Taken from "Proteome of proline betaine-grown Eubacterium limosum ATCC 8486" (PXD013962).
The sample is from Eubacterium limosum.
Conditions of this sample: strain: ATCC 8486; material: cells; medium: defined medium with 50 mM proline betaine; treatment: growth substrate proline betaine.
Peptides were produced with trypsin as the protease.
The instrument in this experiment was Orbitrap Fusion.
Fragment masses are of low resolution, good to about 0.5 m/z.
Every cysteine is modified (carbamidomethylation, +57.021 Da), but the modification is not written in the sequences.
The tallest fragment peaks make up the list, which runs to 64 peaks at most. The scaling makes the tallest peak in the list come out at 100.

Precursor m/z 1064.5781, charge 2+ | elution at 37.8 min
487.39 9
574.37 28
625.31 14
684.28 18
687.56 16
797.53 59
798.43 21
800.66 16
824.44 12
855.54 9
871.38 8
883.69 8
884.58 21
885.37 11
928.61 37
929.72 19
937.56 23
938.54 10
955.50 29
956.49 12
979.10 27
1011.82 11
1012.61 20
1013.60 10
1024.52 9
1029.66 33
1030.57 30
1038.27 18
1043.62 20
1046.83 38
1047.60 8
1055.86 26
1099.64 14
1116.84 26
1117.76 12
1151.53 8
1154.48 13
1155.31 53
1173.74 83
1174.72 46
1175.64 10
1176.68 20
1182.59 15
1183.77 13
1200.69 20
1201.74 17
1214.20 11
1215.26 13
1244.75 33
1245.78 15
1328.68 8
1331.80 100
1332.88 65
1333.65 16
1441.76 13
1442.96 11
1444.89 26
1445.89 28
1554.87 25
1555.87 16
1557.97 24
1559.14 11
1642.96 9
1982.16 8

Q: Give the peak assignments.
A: 1331.80 [y15], 1173.74 [y13], 1332.88 [y15 isotope], 797.53 [b8], 1174.72 [y13 isotope], 928.61 [y10], 1029.66 [y11], 1244.75 [y14], 955.50 [b10], 574.37 [y6], 1445.89 [y16 isotope], 1444.89 [y16], 1055.86 [precursor-H2O 2+], 1116.84 [y12], 1554.87 [b17], 1557.97 [y17], 937.56 [b10-H2O], 798.43 [b8 isotope], 884.58 [b9], 1200.69 [b13], 1012.61 [b11 or y11-NH3], 929.72 [y10 isotope], 684.28 [b7], 1201.74 [b13 isotope], 687.56 [y7], 1555.87 [b17 isotope], 800.66 [y8], 1245.78 [y14 isotope], 1182.59 [b13-H2O], 1099.64 [b12 or y12-NH3], 1441.76 [b16], 1183.77 [b13-H2O isotope], 956.49 [b10 isotope], 1117.76 [y12 isotope], 1559.14 [y17 isotope], 938.54 [b10-H2O isotope], 487.39 [y5], 1328.68 [b15], 1982.16 [b22]

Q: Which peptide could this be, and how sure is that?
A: GDPDSVLISAGSTGALLSGGLLK (firm, 99%)

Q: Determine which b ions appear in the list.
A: b7, b8, b9, b10, b13, b15, b16, b17 and b22.

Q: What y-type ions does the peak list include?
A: y5, y6, y7, y8, y10, y11, y12, y13, y14, y15, y16 and y17.

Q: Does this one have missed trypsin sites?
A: No, none.